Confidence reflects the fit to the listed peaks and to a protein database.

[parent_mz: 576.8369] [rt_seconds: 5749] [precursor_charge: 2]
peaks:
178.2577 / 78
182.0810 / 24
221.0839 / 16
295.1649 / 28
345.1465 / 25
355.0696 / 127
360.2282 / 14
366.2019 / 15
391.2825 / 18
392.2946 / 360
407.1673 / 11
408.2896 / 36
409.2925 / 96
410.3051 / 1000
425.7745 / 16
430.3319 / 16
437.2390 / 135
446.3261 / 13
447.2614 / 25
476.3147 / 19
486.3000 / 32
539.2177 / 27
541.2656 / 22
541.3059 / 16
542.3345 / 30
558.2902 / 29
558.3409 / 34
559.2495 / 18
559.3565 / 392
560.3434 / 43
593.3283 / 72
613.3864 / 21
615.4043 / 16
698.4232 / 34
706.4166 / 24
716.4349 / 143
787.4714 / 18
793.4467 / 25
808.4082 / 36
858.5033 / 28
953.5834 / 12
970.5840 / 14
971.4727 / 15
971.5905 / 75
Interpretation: FVLSLGVAALY (confident, 99%)
Monoisotopic mass: 1151.6590 Da
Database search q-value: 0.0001
From protein: Cytochrome c oxidase subunit 6C (COX6C, P09669)
Residues: 27-37
Neutral mass: 1151.659 Da
Ion assignments: 182.0810 (y1) | 295.1649 (y2) | 360.2282 (b3) | 366.2019 (y3) | 437.2390 (y4) | 447.2614 (b4) | 542.3345 (b5-H2O) | 560.3434 (b5) | 593.3283 (y6) | 698.4232 (b7-H2O) | 706.4166 (y7) | 716.4349 (b7) | 787.4714 (b8) | 793.4467 (y8) | 858.5033 (b9) | 953.5834 (b10-H2O) | 971.5905 (b10)

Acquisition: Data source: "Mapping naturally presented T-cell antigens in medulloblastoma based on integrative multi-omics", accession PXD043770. Derived from Homo sapiens. Recorded for this sample: material: brain tumor tissue; clinical group: medulloblastoma; extract: HLA class I immunoprecipitation (W6/32). No enzymatic digestion preceded the measurement of these peptides. Precursors were fragmented using CID; instrument: Orbitrap Fusion Lumos.